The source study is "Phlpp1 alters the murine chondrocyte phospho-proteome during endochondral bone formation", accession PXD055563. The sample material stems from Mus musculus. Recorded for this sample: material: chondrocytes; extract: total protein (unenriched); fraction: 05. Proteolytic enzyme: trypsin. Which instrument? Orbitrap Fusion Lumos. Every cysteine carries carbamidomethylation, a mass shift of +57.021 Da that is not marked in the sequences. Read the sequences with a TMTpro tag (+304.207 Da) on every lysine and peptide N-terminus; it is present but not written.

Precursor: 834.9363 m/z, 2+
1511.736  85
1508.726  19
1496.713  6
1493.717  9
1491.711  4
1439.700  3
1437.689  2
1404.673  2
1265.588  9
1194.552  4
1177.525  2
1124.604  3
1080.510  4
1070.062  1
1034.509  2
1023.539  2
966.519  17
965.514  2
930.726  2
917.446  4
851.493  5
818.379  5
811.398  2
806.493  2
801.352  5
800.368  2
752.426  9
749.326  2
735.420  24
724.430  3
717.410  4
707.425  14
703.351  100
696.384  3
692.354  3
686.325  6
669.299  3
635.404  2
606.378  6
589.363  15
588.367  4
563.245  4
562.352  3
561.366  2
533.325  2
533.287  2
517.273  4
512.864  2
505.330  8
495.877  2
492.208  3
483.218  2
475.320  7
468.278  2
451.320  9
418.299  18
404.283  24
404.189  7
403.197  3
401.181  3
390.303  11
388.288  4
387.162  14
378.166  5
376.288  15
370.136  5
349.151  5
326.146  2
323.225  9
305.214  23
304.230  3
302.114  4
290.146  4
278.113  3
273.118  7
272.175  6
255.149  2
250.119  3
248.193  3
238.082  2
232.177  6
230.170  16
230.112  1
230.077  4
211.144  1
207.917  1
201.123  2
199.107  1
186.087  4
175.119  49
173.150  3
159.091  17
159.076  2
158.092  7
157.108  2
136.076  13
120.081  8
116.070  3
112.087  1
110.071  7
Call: VANYVDWINDR (very strong)
Calculated monoisotopic mass: 1667.8592 Da
Precursor mass error: -0.7 ppm
Share of listed intensity explained: 54%
Backbone bonds with an ion: 10 of 10
Organism: Mus musculus
Precursor neutral mass: 1667.858 Da
Peaks accounted for: immonium R-NH3 at 112.09; immonium Y at 136.08; y1-H2O at 157.11; y1-NH3 at 158.09; immonium W at 159.09; y1 at 175.12; int. AN at 186.09; int. ND at 230.08; int. NY-CO at 250.12; y2-NH3 at 273.12; int. NY at 278.11; y2 at 290.15; int. DW at 302.11; tag ion at 305.21; int. ANY at 349.15; a1 at 376.29; int. YVD at 378.17; y3-NH3 at 387.16; y6-NH3++ at 401.18; y3 at 404.19; b1 at 404.28; b2 at 475.32; int. NYVD at 492.21; y4 at 517.27; a3 at 561.37; b3 at 589.36; y5-NH3 at 686.33; y5 at 703.35; a4 at 724.43; b4 at 752.43; y6-H2O at 800.37; y6-NH3 at 801.35; y6 at 818.38; b5 at 851.49; y7 at 917.45; b6 at 966.52; y8 at 1080.51; y9-NH3 at 1177.53; y9 at 1194.55; y10 at 1265.59